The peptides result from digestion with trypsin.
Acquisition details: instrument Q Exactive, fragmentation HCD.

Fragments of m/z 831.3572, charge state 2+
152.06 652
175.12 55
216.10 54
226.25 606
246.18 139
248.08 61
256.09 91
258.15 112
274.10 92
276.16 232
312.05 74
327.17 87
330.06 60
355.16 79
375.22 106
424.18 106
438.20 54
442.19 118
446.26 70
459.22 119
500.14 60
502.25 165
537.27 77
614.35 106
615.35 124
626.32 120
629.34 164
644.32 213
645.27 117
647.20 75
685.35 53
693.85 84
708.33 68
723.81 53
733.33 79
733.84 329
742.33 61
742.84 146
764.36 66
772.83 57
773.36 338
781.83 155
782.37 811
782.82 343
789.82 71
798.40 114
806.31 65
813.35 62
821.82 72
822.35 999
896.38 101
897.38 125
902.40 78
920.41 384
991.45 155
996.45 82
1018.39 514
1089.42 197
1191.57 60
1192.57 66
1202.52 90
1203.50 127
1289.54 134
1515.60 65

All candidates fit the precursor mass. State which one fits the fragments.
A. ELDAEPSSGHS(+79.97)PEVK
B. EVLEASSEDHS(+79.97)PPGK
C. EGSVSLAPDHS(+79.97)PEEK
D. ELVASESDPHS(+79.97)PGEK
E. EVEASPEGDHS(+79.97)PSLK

C, namely EGSVSLAPDHS(+79.97)PEEK.

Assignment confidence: 0.99
Peak annotations: 256.09 b3-H2O | 258.15 y2-H2O | 274.10 b3 | 276.16 y2 | 355.16 b4-H2O | 442.19 b5-H2O | 502.25 y4 | 626.32 b7-H2O | 644.32 b7 | 645.27 y11++ | 708.33 y6-H3PO4 | 782.37 precursor-H3PO4++ | 806.31 y6 | 822.35 precursor-H2O++ | 920.41 y8-H3PO4 | 991.45 y9-H3PO4 | 1018.39 y8 | 1089.42 y9 | 1191.57 y11-H3PO4 | 1192.57 y11-H3PO4 isotope | 1202.52 y10 | 1289.54 y11 | 1515.60 b14